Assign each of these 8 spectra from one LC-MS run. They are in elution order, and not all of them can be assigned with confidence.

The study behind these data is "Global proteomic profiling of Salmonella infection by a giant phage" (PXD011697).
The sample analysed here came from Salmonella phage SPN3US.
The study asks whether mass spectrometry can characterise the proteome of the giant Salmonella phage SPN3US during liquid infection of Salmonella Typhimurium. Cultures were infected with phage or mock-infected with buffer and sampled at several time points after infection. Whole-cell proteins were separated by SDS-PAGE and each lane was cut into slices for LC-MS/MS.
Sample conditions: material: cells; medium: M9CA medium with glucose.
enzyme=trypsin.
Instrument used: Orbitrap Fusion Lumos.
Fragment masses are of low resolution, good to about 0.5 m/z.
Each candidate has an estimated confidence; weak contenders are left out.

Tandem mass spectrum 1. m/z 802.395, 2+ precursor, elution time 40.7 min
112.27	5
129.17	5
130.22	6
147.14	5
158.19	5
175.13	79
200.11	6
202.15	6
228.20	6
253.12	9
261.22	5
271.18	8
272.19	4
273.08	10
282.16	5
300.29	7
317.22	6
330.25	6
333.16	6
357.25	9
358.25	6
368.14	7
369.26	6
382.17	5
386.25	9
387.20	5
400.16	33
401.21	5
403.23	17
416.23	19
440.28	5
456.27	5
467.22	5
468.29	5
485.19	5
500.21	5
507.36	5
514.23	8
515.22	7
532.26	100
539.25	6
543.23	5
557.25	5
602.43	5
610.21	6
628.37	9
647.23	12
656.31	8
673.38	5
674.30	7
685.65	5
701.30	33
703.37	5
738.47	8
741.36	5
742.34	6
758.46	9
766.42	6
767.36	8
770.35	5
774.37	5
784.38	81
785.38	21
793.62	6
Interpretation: QAAEDADISVENIAR selected as M+2, 99%
Modified residues: none | Bond coverage: 5 of 14
Annotation:
112.27	5	?
129.17	5	?
130.22	6	?
147.14	5	?
158.19	5	y1-NH3
175.13	79	y1
200.11	6	b2
202.15	6	?
228.20	6	y2-H2O
253.12	9	b3-H2O
261.22	5	?
271.18	8	b3
272.19	4	?
273.08	10	?
282.16	5	?
300.29	7	?
317.22	6	?
330.25	6	?
333.16	6	?
357.25	9	?
358.25	6	?
368.14	7	?
369.26	6	?
382.17	5	b4-H2O
386.25	9	?
387.20	5	?
400.16	33	b4
401.21	5	b4 M+1
403.23	17	?
416.23	19	?
440.28	5	?
456.27	5	y4-NH3
467.22	5	?
468.29	5	?
485.19	5	?
500.21	5	?
507.36	5	?
514.23	8	?
515.22	7	b5
532.26	100	?
539.25	6	?
543.23	5	?
557.25	5	?
602.43	5	?
610.21	6	?
628.37	9	?
647.23	12	?
656.31	8	?
673.38	5	?
674.30	7	?
685.65	5	?
701.30	33	b7 or y6
703.37	5	?
738.47	8	?
741.36	5	?
742.34	6	?
758.46	9	?
766.42	6	?
767.36	8	?
770.35	5	y7-H2O
774.37	5	?
784.38	81	?
785.38	21	?
793.62	6	?

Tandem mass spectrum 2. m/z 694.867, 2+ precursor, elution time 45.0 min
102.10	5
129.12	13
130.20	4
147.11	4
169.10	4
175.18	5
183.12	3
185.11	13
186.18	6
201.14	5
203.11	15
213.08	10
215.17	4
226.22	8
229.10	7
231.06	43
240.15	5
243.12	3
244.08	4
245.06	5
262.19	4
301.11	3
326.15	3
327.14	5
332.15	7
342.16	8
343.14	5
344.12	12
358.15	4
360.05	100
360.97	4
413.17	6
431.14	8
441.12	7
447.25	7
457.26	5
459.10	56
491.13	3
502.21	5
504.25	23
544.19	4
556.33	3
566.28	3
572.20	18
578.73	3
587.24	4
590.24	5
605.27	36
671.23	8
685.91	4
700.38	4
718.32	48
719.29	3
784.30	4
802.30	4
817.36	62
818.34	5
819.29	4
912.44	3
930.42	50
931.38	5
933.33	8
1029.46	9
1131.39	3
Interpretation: DDEVIVLTGK(+57.02)DK, 75%
Annotation:
102.10	5	?
129.12	13	y1-H2O
130.20	4	?
147.11	4	y1
169.10	4	?
175.18	5	?
183.12	3	?
185.11	13	?
186.18	6	?
201.14	5	?
203.11	15	a2
213.08	10	b2-H2O
215.17	4	?
226.22	8	?
229.10	7	?
231.06	43	b2
240.15	5	?
243.12	3	?
244.08	4	y2-H2O
245.06	5	y2-NH3
262.19	4	y2
301.11	3	?
326.15	3	?
327.14	5	?
332.15	7	a3
342.16	8	b3-H2O
343.14	5	?
344.12	12	?
358.15	4	?
360.05	100	b3
360.97	4	b3 M+1
413.17	6	?
431.14	8	a4
441.12	7	b4-H2O
447.25	7	y3
457.26	5	?
459.10	56	b4
491.13	3	?
502.21	5	?
504.25	23	y4
544.19	4	a5
556.33	3	?
566.28	3	?
572.20	18	b5
578.73	3	?
587.24	4	y5-H2O
590.24	5	?
605.27	36	y5
671.23	8	b6
685.91	4	parent-H2O²⁺
700.38	4	y6-H2O
718.32	48	y6
719.29	3	y6 M+1
784.30	4	b7
802.30	4	?
817.36	62	y7
818.34	5	y7 M+1
819.29	4	?
912.44	3	y8-H2O
930.42	50	y8
931.38	5	y8 M+1
933.33	8	?
1029.46	9	y9
1131.39	3	?

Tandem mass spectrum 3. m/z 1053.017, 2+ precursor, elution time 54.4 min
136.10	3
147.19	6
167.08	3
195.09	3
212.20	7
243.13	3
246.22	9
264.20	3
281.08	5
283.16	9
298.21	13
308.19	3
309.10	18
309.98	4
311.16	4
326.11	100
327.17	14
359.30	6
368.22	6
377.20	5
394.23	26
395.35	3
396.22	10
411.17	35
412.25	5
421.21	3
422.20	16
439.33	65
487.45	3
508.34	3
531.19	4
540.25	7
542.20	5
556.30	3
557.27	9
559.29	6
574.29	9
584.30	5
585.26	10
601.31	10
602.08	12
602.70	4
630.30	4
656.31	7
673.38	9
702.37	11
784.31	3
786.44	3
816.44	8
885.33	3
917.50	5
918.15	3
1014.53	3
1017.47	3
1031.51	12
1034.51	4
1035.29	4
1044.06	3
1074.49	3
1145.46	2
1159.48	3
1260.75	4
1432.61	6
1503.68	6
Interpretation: (+26.02)-QGNLYAGDTQNTNTNQLVK, 85%
Modified residues: an acetaldehyde adduct on the N-terminus | Bond coverage: 16 of 18
Annotation:
136.10	3	imm(Y)
147.19	6	y1
167.08	3	?
195.09	3	b2-NH3
212.20	7	b2
243.13	3	?
246.22	9	y2
264.20	3	?
281.08	5	?
283.16	9	?
298.21	13	a3
308.19	3	b3-H2O
309.10	18	b3-NH3
309.98	4	?
311.16	4	?
326.11	100	b3
327.17	14	?
359.30	6	y3
368.22	6	?
377.20	5	?
394.23	26	?
395.35	3	?
396.22	10	?
411.17	35	a4
412.25	5	?
421.21	3	b4-H2O
422.20	16	b4-NH3
439.33	65	b4
487.45	3	y4
508.34	3	?
531.19	4	?
540.25	7	?
542.20	5	?
556.30	3	?
557.27	9	?
559.29	6	?
574.29	9	a5
584.30	5	?
585.26	10	b5-NH3
601.31	10	y5
602.08	12	b5
602.70	4	?
630.30	4	?
656.31	7	b6-NH3
673.38	9	b6
702.37	11	y6
784.31	3	?
786.44	3	?
816.44	8	y7
885.33	3	?
917.50	5	y8
918.15	3	?
1014.53	3	y9-NH3
1017.47	3	?
1031.51	12	y9
1034.51	4	?
1035.29	4	?
1044.06	3	parent-H2O²⁺
1074.49	3	b10
1145.46	2	?
1159.48	3	y10
1260.75	4	y11
1432.61	6	y13
1503.68	6	y14

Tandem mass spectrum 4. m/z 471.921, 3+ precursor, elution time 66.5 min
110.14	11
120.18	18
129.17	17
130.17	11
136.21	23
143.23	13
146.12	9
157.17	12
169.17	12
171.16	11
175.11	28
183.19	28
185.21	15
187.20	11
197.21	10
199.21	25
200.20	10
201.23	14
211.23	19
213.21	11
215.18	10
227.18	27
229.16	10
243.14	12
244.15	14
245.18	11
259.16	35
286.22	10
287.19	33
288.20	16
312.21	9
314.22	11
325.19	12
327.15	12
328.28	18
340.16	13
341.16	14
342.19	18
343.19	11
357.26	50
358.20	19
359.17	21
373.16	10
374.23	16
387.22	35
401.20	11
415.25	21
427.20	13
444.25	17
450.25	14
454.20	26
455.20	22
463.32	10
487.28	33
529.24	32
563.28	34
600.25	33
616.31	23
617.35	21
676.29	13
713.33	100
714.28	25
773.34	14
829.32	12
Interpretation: (+26.02)-LFAGNATPELAQR, 90%
Modified residues: an acetaldehyde adduct on the N-terminus | Bond coverage: 9 of 12
Annotation:
110.14	11	?
120.18	18	imm(F)
129.17	17	?
130.17	11	?
136.21	23	?
143.23	13	?
146.12	9	?
157.17	12	?
169.17	12	?
171.16	11	?
175.11	28	y1
183.19	28	?
185.21	15	?
187.20	11	?
197.21	10	?
199.21	25	?
200.20	10	?
201.23	14	?
211.23	19	?
213.21	11	?
215.18	10	?
227.18	27	?
229.16	10	?
243.14	12	?
244.15	14	?
245.18	11	?
259.16	35	a2
286.22	10	?
287.19	33	b2
288.20	16	?
312.21	9	?
314.22	11	?
325.19	12	?
327.15	12	?
328.28	18	?
340.16	13	b3-H2O
341.16	14	?
342.19	18	?
343.19	11	?
357.26	50	y6²⁺
358.20	19	?
359.17	21	?
373.16	10	?
374.23	16	y3
387.22	35	a4
401.20	11	?
415.25	21	b4
427.20	13	?
444.25	17	?
450.25	14	?
454.20	26	?
455.20	22	?
463.32	10	?
487.28	33	y4
529.24	32	b5
563.28	34	?
600.25	33	b6
616.31	23	y5
617.35	21	?
676.29	13	?
713.33	100	y6
714.28	25	y6 M+1
773.34	14	?
829.32	12	?

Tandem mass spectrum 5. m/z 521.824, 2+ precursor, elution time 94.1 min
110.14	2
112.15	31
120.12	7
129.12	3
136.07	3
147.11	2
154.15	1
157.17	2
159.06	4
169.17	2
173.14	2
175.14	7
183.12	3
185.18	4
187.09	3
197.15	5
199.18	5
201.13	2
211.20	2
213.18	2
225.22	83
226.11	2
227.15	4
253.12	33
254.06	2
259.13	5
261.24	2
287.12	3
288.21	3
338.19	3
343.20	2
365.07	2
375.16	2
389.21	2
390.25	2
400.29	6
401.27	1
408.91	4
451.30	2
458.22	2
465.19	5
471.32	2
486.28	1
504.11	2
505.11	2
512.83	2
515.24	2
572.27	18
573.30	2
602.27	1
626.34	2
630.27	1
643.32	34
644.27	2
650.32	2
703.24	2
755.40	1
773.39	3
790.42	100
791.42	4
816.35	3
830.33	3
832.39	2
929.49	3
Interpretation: unassigned

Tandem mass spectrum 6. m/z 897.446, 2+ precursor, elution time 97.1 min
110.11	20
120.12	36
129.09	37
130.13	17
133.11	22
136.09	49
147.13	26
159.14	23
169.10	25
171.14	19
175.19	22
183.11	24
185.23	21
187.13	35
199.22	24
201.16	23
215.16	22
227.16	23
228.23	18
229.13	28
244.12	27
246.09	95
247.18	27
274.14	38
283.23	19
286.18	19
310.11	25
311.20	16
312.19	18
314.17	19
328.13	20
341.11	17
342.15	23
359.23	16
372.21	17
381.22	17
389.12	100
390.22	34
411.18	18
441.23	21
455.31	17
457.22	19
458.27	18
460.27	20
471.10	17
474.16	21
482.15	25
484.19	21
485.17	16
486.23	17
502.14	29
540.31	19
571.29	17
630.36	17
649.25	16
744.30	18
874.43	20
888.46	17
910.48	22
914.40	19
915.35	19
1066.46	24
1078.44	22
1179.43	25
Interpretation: C(+57.02)IDLLTYGIDFTAYK selected as M+1, 99%
Modified residues: carbamidomethylation on C1 | Bond coverage: 9 of 14 | From protein: Virion structural protein (SPN3US_0144, G5DEN7)
Annotation:
110.11	20	?
120.12	36	imm(F)
129.09	37	y1-H2O
130.13	17	?
133.11	22	a1
136.09	49	imm(Y)
147.13	26	y1
159.14	23	?
169.10	25	?
171.14	19	?
175.19	22	?
183.11	24	?
185.23	21	?
187.13	35	?
199.22	24	?
201.16	23	?
215.16	22	?
227.16	23	?
228.23	18	?
229.13	28	?
244.12	27	?
246.09	95	a2
247.18	27	?
274.14	38	b2
283.23	19	?
286.18	19	?
310.11	25	y2
311.20	16	?
312.19	18	?
314.17	19	?
328.13	20	?
341.11	17	?
342.15	23	?
359.23	16	?
372.21	17	?
381.22	17	y3
389.12	100	b3
390.22	34	b3 M+1
411.18	18	?
441.23	21	?
455.31	17	?
457.22	19	?
458.27	18	?
460.27	20	?
471.10	17	?
474.16	21	a4
482.15	25	y4
484.19	21	b4-H2O
485.17	16	?
486.23	17	?
502.14	29	b4
540.31	19	?
571.29	17	?
630.36	17	?
649.25	16	?
744.30	18	y6
874.43	20	?
888.46	17	?
910.48	22	?
914.40	19	y8
915.35	19	?
1066.46	24	?
1078.44	22	?
1179.43	25	?

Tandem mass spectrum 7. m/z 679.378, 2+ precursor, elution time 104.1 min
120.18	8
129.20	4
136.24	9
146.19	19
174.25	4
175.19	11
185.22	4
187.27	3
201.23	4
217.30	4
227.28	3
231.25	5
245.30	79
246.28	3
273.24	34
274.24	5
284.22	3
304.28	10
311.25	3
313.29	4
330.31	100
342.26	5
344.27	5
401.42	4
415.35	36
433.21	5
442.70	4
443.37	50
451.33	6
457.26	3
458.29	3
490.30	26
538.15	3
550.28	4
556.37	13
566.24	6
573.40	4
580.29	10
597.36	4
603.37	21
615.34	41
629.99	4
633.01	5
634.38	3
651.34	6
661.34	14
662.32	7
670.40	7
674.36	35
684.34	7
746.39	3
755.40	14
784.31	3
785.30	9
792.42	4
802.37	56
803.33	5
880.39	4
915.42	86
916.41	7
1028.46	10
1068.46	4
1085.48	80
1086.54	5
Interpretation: (+26.02)-VFGILQALGEER, 80%
Annotation:
120.18	8	imm(F)
129.20	4	?
136.24	9	?
146.19	19	?
174.25	4	?
175.19	11	y1
185.22	4	?
187.27	3	?
201.23	4	?
217.30	4	?
227.28	3	?
231.25	5	?
245.30	79	a2
246.28	3	?
273.24	34	b2
274.24	5	?
284.22	3	?
304.28	10	y2
311.25	3	?
313.29	4	?
330.31	100	b3
342.26	5	?
344.27	5	?
401.42	4	?
415.35	36	?
433.21	5	y3
442.70	4	?
443.37	50	b4
451.33	6	?
457.26	3	?
458.29	3	y8²⁺
490.30	26	y4
538.15	3	?
550.28	4	?
556.37	13	b5
566.24	6	?
573.40	4	?
580.29	10	?
597.36	4	?
603.37	21	y5
615.34	41	?
629.99	4	?
633.01	5	?
634.38	3	?
651.34	6	?
661.34	14	?
662.32	7	?
670.40	7	parent-H2O²⁺
674.36	35	y6
684.34	7	b6
746.39	3	?
755.40	14	b7
784.31	3	?
785.30	9	y7-NH3
792.42	4	?
802.37	56	y7
803.33	5	y7 M+1
880.39	4	?
915.42	86	y8
916.41	7	y8 M+1
1028.46	10	y9
1068.46	4	?
1085.48	80	y10
1086.54	5	y10 M+1

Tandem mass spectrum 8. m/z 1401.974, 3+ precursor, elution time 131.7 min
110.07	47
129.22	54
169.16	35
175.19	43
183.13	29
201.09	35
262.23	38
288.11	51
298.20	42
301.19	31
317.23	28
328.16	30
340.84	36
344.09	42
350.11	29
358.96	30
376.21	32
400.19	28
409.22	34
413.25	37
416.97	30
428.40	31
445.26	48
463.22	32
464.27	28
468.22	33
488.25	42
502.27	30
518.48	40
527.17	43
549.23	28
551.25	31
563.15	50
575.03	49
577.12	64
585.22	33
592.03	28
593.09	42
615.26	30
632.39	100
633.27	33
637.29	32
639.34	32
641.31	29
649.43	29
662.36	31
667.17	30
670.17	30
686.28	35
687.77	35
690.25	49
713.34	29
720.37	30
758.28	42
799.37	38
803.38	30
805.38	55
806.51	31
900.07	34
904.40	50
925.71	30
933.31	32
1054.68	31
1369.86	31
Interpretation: HYSSTGLSYSSSGRM(+15.99)GMNSGVSASPTDRLSYGLNTN(+0.98)LSDK selected as M+2, 15% / HYSSTGLSYSSSGRM(+15.99)GMN(+0.98)SGVSASPTDRLSYGLNTNLSDK selected as M+2, 5% / HYSSTGLSYSSSGRM(+15.99)GMNSGVSASPTDRLSYGLN(+0.98)TNLSDK selected as M+2, 5%
Annotation for the leading candidate:
110.07	47	imm(H)
129.22	54	?
169.16	35	?
175.19	43	?
183.13	29	?
201.09	35	?
262.23	38	y2
288.11	51	?
298.20	42	?
301.19	31	b2
317.23	28	b6²⁺
328.16	30	?
340.84	36	?
344.09	42	?
350.11	29	?
358.96	30	?
376.21	32	?
400.19	28	?
409.22	34	?
413.25	37	?
416.97	30	b8²⁺
428.40	31	?
445.26	48	?
463.22	32	?
464.27	28	?
468.22	33	?
488.25	42	?
502.27	30	?
518.48	40	?
527.17	43	?
549.23	28	?
551.25	31	?
563.15	50	?
575.03	49	?
577.12	64	y5
585.22	33	?
592.03	28	?
593.09	42	?
615.26	30	b6-H2O
632.39	100	?
633.27	33	?
637.29	32	?
639.34	32	?
641.31	29	?
649.43	29	?
662.36	31	?
667.17	30	?
670.17	30	?
686.28	35	?
687.77	35	?
690.25	49	?
713.34	29	?
720.37	30	?
758.28	42	?
799.37	38	?
803.38	30	b24³⁺
805.38	55	?
806.51	31	?
900.07	34	?
904.40	50	?
925.71	30	?
933.31	32	?
1054.68	31	?
1369.86	31	?